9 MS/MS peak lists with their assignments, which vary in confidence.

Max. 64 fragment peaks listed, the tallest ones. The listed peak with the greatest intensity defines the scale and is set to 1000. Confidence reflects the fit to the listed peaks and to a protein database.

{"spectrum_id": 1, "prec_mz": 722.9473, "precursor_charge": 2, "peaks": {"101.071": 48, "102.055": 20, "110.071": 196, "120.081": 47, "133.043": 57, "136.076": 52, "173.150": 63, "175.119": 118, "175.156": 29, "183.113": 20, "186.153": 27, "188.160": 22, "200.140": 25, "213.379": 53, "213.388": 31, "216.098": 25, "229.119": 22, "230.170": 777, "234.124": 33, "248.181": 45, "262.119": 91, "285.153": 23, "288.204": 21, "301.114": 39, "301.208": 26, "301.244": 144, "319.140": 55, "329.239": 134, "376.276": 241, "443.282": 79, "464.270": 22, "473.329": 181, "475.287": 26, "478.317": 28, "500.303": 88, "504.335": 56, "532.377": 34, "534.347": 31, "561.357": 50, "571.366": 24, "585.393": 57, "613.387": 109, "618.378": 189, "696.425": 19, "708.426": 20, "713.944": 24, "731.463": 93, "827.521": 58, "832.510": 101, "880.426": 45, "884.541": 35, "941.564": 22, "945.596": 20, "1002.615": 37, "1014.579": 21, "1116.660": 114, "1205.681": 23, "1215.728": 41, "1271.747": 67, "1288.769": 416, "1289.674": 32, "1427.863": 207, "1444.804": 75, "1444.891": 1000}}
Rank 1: [TMT6plex]-VNGLTLGGQK[TMT6plex]
Conf.: 99%
Next best: none
Labelled peaks: imm Q 101.071, intact tag 230.170, a1 301.244, b1 329.239, y1 376.276, b2 443.282, b3 500.303, y2 504.335, y3 561.357, a4 585.393, b4 613.387, y4 618.378, b5-H2O 696.425, parent-H2O 2+ 713.944, y5 731.463, b6 827.521, y6 832.510, b7 884.541, b8 941.564, y7 945.596, y8 1002.615, y9 1116.660, parent 1444.891

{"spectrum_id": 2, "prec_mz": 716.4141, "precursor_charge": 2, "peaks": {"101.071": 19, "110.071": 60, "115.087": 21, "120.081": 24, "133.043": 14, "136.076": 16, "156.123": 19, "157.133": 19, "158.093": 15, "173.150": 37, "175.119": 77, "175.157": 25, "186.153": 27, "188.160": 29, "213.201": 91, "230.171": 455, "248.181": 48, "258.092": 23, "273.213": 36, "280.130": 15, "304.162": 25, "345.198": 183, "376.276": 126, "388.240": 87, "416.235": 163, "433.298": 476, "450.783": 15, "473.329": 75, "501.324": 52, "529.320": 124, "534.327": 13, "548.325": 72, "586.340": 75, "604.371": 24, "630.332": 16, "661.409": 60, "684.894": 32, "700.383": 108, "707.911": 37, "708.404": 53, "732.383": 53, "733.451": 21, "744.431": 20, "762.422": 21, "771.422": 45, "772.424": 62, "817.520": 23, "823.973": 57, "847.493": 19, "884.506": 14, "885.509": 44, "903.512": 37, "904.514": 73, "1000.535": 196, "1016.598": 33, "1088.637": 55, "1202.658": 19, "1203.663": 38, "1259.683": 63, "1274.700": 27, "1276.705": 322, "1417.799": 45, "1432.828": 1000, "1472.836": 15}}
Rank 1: [TMT6plex]-DALGNAIDGK[TMT6plex]
Conf.: 99%
Next best: none
Labelled peaks: intact tag 230.171, b1 345.198, y1 376.276, a2 388.240, b2 416.235, y2 433.298, a3 501.324, b3 529.320, y3 548.325, b4 586.340, y4 661.409, b5 700.383, b6 771.422, b7 884.506, y7-H2O 885.509, y7 903.512, y8 1016.598

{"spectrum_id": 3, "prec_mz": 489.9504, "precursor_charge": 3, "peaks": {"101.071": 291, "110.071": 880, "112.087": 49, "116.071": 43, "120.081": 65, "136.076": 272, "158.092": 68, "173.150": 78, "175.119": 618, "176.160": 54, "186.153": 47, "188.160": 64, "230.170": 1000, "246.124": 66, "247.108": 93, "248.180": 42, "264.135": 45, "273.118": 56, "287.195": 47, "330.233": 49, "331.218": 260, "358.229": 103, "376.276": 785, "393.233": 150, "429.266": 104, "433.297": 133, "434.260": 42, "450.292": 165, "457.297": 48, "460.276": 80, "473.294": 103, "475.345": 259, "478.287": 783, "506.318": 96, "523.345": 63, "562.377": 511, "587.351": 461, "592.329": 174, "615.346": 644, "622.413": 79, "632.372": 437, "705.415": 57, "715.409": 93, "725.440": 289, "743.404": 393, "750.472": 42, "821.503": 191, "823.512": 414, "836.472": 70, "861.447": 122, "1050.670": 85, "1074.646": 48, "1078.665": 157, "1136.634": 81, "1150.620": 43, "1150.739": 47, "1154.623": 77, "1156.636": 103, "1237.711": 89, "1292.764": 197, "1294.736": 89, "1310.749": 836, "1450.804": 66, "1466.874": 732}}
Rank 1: [TMT6plex]-TFHQYSVK[TMT6plex]
Conf.: 99%
Next best: none
Labelled peaks: imm Q 101.071, imm H 110.071, imm F 120.081, imm Y 136.076, intact tag 230.170, b1 331.218, y1 376.276, a2 450.292, b2-H2O 460.276, y2 475.345, b2 478.287, y3 562.377, a3 587.351, b3 615.346, a4 715.409, y4 725.440, b4 743.404, y5-NH3 836.472

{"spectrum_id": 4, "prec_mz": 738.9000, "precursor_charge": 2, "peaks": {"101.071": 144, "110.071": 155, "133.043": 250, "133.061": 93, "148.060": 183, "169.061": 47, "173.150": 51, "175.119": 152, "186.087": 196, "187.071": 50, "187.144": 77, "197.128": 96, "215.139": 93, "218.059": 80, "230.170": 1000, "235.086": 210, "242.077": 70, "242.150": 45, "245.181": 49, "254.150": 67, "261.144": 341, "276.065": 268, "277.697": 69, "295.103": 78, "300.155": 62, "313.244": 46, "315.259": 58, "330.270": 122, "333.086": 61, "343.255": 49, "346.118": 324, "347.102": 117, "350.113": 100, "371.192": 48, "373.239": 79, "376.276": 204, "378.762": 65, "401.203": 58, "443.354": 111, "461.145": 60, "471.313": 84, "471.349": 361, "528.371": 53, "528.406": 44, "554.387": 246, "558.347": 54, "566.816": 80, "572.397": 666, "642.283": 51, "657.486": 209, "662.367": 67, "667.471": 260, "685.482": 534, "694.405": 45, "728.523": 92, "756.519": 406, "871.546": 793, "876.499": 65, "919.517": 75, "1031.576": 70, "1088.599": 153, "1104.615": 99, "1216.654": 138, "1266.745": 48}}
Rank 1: K[TMT6plex]ITIADC[Carbamidomethyl]GQLE
Conf.: 99%
Next best: none
Labelled peaks: imm Q 101.071, imm C(cam) 133.043, y1 148.060, int. GQ 186.087, int. AD 187.071, int. IT-CO 187.144, int. IT-H2O 197.128, int. IT 215.139, int. C[Carbamidomethyl]G 218.059, intact tag 230.170, int. QL 242.150, y2 261.144, int. DC[Carbamidomethyl] 276.065, int. IAD 300.155, a1 330.270, int. DC[Carbamidomethyl]G 333.086, int. C[Carbamidomethyl]GQ 346.118, int. ADC[Carbamidomethyl] 347.102, y3-H2O 371.192, b5 2+ 378.762, int. TIAD 401.203, a2 443.354, int. DC[Carbamidomethyl]GQ 461.145, b2 471.349, b3-H2O 554.387, b3 572.397, a4 657.486, b4-H2O 667.471, b4 685.482, a5 728.523, b5 756.519, b6 871.546, b7 1031.576, b8 1088.599, b9 1216.654

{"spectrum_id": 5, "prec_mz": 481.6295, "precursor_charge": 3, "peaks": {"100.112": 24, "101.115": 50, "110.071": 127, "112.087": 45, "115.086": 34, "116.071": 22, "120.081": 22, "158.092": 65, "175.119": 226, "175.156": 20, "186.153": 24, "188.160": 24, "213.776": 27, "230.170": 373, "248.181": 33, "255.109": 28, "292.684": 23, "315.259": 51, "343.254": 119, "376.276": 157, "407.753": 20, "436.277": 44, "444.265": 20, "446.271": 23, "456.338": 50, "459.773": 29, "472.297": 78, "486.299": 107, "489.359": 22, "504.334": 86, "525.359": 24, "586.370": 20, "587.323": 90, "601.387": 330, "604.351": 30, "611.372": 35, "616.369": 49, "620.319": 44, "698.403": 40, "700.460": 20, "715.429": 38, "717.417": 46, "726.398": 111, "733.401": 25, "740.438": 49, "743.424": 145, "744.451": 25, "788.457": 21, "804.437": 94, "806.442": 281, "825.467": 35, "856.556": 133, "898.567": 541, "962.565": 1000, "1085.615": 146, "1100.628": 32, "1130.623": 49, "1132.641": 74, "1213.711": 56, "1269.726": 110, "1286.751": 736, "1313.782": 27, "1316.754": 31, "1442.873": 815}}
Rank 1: [TMT6plex]-LEDRVPQK[TMT6plex]
Conf.: 99%
Next best: none
Labelled peaks: imm R-NH3 112.087, intact tag 230.170, y3-NH3 2+ 292.684, a1 315.259, b1 343.254, y1 376.276, b2 472.297, y6 2+ 486.299, y2 504.334, b3 587.323, y3 601.387, y4 700.460, a4 715.429, b4-NH3 726.398, b4 743.424, b5-NH3 825.467, y5 856.556, y7 1100.628, parent 1442.873

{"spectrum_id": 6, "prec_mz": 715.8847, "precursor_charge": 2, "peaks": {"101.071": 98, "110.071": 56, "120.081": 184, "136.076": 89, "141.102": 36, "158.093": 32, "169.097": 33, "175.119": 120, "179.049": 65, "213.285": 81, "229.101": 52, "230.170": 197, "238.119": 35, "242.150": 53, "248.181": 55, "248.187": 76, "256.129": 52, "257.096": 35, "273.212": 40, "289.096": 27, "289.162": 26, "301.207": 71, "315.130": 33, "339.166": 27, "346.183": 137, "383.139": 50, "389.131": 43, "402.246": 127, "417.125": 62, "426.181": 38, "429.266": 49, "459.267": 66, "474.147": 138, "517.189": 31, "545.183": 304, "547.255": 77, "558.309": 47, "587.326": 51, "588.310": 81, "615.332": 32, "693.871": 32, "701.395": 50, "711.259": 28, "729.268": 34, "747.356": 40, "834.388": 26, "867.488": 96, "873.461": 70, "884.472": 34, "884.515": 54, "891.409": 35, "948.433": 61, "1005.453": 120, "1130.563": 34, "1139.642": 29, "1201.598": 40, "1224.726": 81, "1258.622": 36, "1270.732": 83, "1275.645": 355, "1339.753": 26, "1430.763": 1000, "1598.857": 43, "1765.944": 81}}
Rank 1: [TMT6plex]-AQEGLRPGTLC[Carbamidomethyl]
Conf.: 80%
Next best: another sequence or form, probability 20%
Labelled peaks: imm Q 101.071, y1 179.049, intact tag 230.170, a1 273.212, b1 301.207, b2 429.266, y5 547.255, b3 558.309, b4 615.332, b6-NH3 867.488, y8 873.461, b6 884.515, y10 1130.563, b9 1139.642, parent 1430.763

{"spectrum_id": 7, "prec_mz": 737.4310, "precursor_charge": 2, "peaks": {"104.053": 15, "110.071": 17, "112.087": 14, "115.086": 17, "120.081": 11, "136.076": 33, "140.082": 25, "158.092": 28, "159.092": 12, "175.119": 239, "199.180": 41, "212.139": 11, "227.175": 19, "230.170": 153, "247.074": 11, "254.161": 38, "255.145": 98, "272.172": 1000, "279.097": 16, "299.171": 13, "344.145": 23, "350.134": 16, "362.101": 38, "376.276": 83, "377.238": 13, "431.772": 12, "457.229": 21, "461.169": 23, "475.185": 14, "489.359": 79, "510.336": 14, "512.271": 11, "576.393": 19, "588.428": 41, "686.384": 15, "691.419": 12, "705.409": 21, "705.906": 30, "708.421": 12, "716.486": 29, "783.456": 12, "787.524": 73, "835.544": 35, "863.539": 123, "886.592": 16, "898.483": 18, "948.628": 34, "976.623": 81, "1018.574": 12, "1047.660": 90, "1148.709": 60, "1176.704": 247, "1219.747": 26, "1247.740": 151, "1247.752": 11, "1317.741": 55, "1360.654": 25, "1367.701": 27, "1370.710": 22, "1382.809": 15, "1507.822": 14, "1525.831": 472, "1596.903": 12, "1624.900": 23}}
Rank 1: LIDDMVAQVLK[TMT6plex]
Conf.: 90%
Next best: none
Labelled peaks: imm M 104.053, a2 199.180, b2 227.175, intact tag 230.170, y1 376.276, b4 457.229, y2 489.359, y3 588.428, y4 716.486, y5 787.524, y6 886.592

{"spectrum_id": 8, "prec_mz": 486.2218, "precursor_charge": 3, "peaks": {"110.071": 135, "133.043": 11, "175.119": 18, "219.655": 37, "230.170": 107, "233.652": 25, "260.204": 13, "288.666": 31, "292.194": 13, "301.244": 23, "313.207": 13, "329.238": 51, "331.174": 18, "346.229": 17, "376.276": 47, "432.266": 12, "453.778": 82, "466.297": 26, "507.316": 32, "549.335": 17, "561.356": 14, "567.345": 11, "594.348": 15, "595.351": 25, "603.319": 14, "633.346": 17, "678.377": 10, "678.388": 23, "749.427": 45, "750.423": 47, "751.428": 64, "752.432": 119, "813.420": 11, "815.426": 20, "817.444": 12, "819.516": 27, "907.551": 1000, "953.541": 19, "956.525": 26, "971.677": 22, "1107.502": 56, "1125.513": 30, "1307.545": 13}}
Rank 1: not identified

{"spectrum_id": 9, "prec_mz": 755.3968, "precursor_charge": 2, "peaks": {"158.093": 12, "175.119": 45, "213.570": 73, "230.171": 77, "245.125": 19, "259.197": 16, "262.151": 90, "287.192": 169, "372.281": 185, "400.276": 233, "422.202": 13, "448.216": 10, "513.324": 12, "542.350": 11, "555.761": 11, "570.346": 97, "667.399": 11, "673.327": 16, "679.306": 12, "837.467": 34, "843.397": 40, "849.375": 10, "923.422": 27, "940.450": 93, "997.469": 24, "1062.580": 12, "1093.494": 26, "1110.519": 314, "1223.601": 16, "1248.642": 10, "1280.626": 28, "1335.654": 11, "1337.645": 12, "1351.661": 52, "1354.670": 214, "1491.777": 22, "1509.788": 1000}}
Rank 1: [TMT6plex]-GLP[Oxidation]GPP[Oxidation]GPQGESR
Conf.: 75%
Next best: another sequence or form, probability 25%
Labelled peaks: y1-NH3 158.093, y1 175.119, intact tag 230.171, y2-NH3 245.125, a1 259.197, y2 262.151, b1 287.192, a2 372.281, b2 400.276, y8 2+ 422.202, y4 448.216, b3 513.324, a4 542.350, y11 2+ 555.761, b4 570.346, b5 667.399, y6 673.327, b7 837.467, y8 843.397, y9-NH3 923.422, y9 940.450, y10 997.469, b9 1062.580, y11-NH3 1093.494, y11 1110.519, y12 1223.601, b11 1248.642, parent 1509.788

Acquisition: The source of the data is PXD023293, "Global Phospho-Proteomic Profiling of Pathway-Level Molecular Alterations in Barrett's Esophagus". The material is from Homo sapiens. Proteins were cut into peptides with trypsin. Spectrometer: Q Exactive HF-X. The software merged each recognised isotope cluster into one peak at charge 1.